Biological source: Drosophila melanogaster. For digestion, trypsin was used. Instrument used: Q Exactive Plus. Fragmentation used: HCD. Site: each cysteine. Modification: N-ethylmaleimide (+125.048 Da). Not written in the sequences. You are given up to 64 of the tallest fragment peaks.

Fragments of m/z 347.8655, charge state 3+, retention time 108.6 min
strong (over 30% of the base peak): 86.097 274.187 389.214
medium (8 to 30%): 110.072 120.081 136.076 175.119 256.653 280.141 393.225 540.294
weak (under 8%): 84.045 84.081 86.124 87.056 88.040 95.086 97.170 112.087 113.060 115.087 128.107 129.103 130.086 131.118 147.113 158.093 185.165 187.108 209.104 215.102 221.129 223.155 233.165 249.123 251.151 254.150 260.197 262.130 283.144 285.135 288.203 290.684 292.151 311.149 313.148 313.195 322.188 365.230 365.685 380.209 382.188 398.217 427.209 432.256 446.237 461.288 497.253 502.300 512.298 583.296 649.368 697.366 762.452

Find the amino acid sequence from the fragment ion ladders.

Given a precursor m/z of 347.8655 and a charge of 3+, the neutral mass equals 1040.575 Da.

y series, C-terminal end first, starting from the mass of water plus a proton (19.018):
y1 175.119: +156.101 = R
y2 274.187: +99.068 = V
y3 389.214: +115.027 = D
y4 502.300: +113.086 = L/I
y5 649.368: +147.068 = F
y6 762.452: +113.084 = L/I
MH+ - last y ion: 279.13 = a gap, left open

b ions in order from the N-terminus, measured from a proton (1.007):
b 280.141: +279.134 = a gap, left open
b 393.225: +113.084 = L/I
b 540.294: +147.069 = F

That gives <gap 279.134>LFLDVR; these steps do not settle the rest. L stands for leucine or isoleucine, which have the same mass.

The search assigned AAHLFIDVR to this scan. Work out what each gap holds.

Gap 279.134 -> AAH (279.133)
Calculated mass 1040.577 Da; observed 1040.575 Da.

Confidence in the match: 99%
Ions assigned: 86.10 (immonium L/I), 274.19 (y2), 389.21 (y3), 120.08 (immonium F), 540.29 (b5), 175.12 (y1), 393.23 (b4), 280.14 (b3), 110.07 (immonium H), 209.10 (internal-AH), 512.30 (a5), 322.19 (internal-AHL), 365.23 (a4), 502.30 (y4), 187.11 (internal-DV-28), 762.45 (y6), 158.09 (y1-17), 88.04 (immonium D), 251.15 (internal-HL), 649.37 (y5), 115.09 (a2), 262.13 (b3-18), 112.09 (immonium R-17), 223.16 (internal-HL-28), 215.10 (internal-DV), 398.22 (internal-HLF)